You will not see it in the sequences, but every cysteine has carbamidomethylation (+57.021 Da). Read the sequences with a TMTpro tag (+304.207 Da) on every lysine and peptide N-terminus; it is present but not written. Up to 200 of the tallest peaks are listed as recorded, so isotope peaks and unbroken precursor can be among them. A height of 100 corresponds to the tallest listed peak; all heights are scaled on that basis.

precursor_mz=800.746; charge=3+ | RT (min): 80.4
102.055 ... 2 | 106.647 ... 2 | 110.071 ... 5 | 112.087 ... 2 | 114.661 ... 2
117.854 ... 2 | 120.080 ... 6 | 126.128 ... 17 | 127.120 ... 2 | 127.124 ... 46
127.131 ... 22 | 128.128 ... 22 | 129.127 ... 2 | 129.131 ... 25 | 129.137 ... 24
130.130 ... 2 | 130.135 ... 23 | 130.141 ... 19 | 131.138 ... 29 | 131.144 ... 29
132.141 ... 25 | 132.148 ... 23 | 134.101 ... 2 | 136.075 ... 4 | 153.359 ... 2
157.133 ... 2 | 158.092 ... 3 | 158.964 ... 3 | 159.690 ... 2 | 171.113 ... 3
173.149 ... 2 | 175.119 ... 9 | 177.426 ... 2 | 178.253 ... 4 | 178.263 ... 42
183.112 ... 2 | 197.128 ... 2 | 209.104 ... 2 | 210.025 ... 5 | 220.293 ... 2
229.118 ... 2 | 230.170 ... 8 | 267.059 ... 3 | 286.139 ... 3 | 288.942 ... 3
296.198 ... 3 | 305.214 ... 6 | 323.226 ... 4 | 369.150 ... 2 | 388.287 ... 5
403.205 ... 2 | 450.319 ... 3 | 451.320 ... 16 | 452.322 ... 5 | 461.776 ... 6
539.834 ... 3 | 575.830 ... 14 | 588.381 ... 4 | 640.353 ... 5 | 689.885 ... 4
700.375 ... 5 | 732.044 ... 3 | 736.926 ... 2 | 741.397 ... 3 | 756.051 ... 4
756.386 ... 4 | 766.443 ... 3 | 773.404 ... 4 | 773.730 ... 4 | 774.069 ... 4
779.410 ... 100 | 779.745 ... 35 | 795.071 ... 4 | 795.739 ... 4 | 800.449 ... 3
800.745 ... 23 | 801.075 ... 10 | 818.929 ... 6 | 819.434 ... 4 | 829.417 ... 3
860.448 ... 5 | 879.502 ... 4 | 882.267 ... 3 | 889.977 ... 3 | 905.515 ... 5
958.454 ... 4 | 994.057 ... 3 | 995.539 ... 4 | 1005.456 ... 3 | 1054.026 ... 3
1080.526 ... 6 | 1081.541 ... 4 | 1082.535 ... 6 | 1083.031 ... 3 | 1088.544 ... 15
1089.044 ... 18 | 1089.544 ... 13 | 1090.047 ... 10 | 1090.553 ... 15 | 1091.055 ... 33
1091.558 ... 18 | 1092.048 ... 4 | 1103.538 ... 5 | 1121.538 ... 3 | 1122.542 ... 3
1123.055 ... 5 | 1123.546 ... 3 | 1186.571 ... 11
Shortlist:
1) NFSLRIDEVEEM[+15.9949]LTNNR (prob. 90%)
Elemental formula: C95[13C]7H167N27[15N]2O35S; Monoisotopic mass: 2399.2076 Da; Bonds covered: 8 of 16; Source protein: NADH dehydrogenase [ubiquinone] iron-sulfur protein 2, mitochondrial (Ndufs2, Q91WD5); Location: 250-266; Protein's organism: Mus musculus; Stretches of unproven order: N1-L4, I6-D7, M12-T14
Fragment matches:
- 102.06: E immonium
- 112.09: R-NH3 immonium
- 120.08: F immonium
- 126.13: tag reporter
- 127.12: tag reporter
- 127.12: tag reporter
- 127.13: tag reporter
- 128.13: tag reporter
- 129.13: tag reporter
- 129.13: tag reporter
- 129.14: tag reporter
- 130.13: tag reporter
- 130.14: tag reporter
- 130.14: tag reporter
- 131.14: tag reporter
- 131.14: tag reporter
- 132.14: tag reporter
- 132.15: tag reporter
- 158.09: y1-NH3
- 175.12: y1
- 305.21: whole tag
- 403.21: y3
- 461.78: b5++
- 575.83: b7++
- 640.35: b8++
- 689.89: b9++
- 700.38: y6-CH4SO
- 766.44: b4
- 779.41: precursor-CH4SO+++
- 779.75: precursor-CH4SO+++ isotope
- 795.07: precursor-NH3+++
- 800.75: precursor+++
- 801.08: precursor+++ isotope
- 818.93: b11++
- 819.43: b11++ isotope
- 829.42: y7-CH4SO
- 905.52: b5-NH3
- 958.45: y8-CH4SO
- 1186.57: y10-CH4SO

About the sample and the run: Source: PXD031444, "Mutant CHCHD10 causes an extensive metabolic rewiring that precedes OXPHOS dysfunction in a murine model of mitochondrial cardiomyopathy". Sample origin: Mus musculus. Recorded for this sample: material: heart. Digestion protease: trypsin. The measurements used Orbitrap Fusion Lumos as the mass spectrometer and HCD for fragmentation.